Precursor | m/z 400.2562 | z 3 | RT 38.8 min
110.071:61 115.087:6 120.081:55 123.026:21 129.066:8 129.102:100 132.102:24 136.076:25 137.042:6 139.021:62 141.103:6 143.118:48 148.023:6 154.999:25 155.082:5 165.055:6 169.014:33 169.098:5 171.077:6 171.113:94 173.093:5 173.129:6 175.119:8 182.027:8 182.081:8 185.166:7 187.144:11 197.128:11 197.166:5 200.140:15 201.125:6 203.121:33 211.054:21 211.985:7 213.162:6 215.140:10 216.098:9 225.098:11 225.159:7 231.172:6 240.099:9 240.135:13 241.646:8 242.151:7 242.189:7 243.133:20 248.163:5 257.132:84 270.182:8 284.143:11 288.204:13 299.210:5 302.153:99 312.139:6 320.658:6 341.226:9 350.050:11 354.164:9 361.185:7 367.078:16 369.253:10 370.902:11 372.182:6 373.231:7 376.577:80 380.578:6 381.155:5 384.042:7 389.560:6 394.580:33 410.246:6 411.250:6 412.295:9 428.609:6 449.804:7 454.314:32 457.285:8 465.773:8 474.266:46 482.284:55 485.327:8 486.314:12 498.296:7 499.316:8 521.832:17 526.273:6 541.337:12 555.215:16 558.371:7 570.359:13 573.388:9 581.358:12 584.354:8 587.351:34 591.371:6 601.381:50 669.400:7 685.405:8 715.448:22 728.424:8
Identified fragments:
499.316,y4+
373.231,y6++ +FV
486.314,y8++ +LL
521.832,y9++ +A
341.226,b3+ +RAL
454.314,b4+ +L
601.381,b5+ +F
482.284,y4-NH3+
241.646,y4-NH3++
581.358,y5-NH3+
728.424,y6-NH3+
584.354,b5-NH3+
573.388,a5+
394.580,precursor-NH3+++
120.081,Imm-F
Proposed sequence: RALLFVPRRA, 0.99
Mass error: +0.8 ppm; Matched intensity: 18%; Bond coverage: 6 of 9; Species: Homo sapiens; Neutral mass: 1197.747 Da; Residues the ladder does not order: P7-A10

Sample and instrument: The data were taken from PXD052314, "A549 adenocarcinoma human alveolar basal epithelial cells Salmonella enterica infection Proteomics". Species listed for the study: Escherichia coli and Homo sapiens. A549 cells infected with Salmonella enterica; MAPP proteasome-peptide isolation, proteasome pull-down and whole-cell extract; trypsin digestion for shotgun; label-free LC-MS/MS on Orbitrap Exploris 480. The spectra come from peptides that were not subjected to protease digestion. Measured on Orbitrap Exploris 480 (HCD).